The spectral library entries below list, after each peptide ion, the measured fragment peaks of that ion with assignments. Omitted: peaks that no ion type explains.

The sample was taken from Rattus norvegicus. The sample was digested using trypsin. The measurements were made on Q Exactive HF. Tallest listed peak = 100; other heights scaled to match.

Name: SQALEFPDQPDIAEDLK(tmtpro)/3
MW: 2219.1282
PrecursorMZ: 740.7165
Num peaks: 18
120.081 53 imm. F
216.098 19 b2
287.136 25 b3
305.215 19 cleaved tag
326.172 9 internal-PDI
341.146 22 internal-PDQ
400.220 6 b4
451.320 100 y1
488.217 6 internal-FPDQ
529.262 8 b5
553.226 15 internal-PDQPD
564.404 40 y2
641.279 6 internal-PDIAED
676.331 6 b6
679.432 37 y3
790.463 6 y4-18
808.476 25 y4
879.514 26 y5
Est. probability: 99%

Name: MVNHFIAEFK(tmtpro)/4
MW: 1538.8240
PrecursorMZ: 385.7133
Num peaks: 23
110.071 3 imm. H
120.081 100 imm. F
201.087 2 internal-AE
203.121 5 a2
224.114 1 internal-NH-28
231.113 2 b2
252.109 4 internal-NH
285.135 1 internal-HF
305.214 13 cleaved tag
351.178 2 internal-VNH
399.178 4 internal-NHF
451.320 37 y1
454.223 5 a4
482.218 7 b4
498.246 3 internal-VNHF
512.261 2 internal-NHFI
598.388 4 y2
601.291 9 a5
629.286 18 b5
714.376 12 a6
742.370 9 b6
785.413 2 a7
813.407 6 b7
Est. probability: 99%

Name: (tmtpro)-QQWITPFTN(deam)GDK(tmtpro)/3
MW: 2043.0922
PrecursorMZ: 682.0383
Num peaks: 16
120.081 70 imm. F
159.092 59 imm. W
305.215 39 cleaved tag
433.273 26 b1
451.320 100 y1
561.332 78 b2
566.347 22 y2
623.369 40 y3
719.416 22 a3
738.396 50 y4
747.412 73 b3
839.443 48 y5
860.496 38 b4
961.543 39 b5
986.511 12 y6
1083.565 36 y7
Est. probability: 99%

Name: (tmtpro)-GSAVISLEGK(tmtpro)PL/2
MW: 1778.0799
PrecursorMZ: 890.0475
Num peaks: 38
229.155 3 y2
305.214 12 cleaved tag
362.236 5 b1
449.268 6 b2
490.331 6 internal-GK(tmtpro)
492.310 3 a3
520.305 16 b3
530.362 1 internal-K(tmtpro)P
591.378 6 a4
619.373 35 b4
661.457 5 y3
704.463 3 a5
718.478 16 y4
732.457 32 b5
791.495 4 a6
801.478 4 b6-18
819.489 27 b6
824.499 1 b11^2+
829.510 2 y5-18
847.521 9 y5
881.042 5 p-18^2+
904.578 4 a7
914.562 9 b7-18
932.573 14 b7
960.606 5 y6
1029.631 1 y7-18
1033.622 1 a8
1047.637 17 y7
1061.616 21 b8
1118.638 7 b9
1160.722 10 y8
1259.792 2 y9
1330.829 2 y10
1417.859 1 y11
1522.945 21 a10
1532.929 2 b10-18
1550.939 78 b10
1779.086 100 p
Est. probability: 99%

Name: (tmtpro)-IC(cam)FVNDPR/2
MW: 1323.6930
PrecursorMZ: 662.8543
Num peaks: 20
112.087 1 imm. R-17
120.081 8 imm. F
158.092 2 y1-17
175.119 17 y1
254.161 3 y2-18
255.145 7 y2-17
272.172 100 y2
305.215 5 cleaved tag
390.304 4 a1
418.299 9 b1
550.334 1 a2
578.330 5 b2
697.404 3 a3
725.398 6 b3
796.474 1 a4
824.466 4 b4
907.409 1 y7
938.510 2 b5
1036.510 1 b6-17
1053.536 22 b6
Est. probability: 99%